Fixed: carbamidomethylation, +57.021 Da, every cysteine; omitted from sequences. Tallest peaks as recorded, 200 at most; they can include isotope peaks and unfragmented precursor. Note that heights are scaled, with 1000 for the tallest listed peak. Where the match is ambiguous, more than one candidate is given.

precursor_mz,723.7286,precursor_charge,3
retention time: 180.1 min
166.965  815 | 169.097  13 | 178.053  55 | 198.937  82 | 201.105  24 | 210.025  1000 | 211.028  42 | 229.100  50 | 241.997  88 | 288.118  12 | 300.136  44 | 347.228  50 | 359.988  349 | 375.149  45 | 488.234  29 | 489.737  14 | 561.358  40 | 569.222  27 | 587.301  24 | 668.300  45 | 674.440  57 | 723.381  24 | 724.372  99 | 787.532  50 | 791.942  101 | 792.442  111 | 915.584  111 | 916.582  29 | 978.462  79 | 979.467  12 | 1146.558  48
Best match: VSSEALPQDNNVQILTISIK (0.90)
Modified residues: none; Molecular formula: C94H161N25O33; Error: -2.3 ppm; Explained intensity: 16%; Cleavages seen: 6 of 19; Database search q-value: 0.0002; Taxon: Pseudomonas putida; Neutral mass: 2168.164 Da; Residues whose order the peaks leave open: V1-L6, P7-V12, T16-I17, S18-K20
Annotated peaks: 169.097 b2-H2O, 347.228 y3, 561.358 y5, 587.301 b6, 674.440 y6, 787.532 y7, 791.942 y14²⁺, 792.442 y14²⁺+i, 915.584 y8, 916.582 y8+i

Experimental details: The analysed material came from Pseudomonas putida KT2440. Recorded for this sample: strain: PaW85 (KT2440 isogenic); material: whole cells; genotype: wild type; medium: M9 glucose + casamino acids; time: mid-log phase. Cleavage enzyme: trypsin. Instrument: LTQ Orbitrap XL.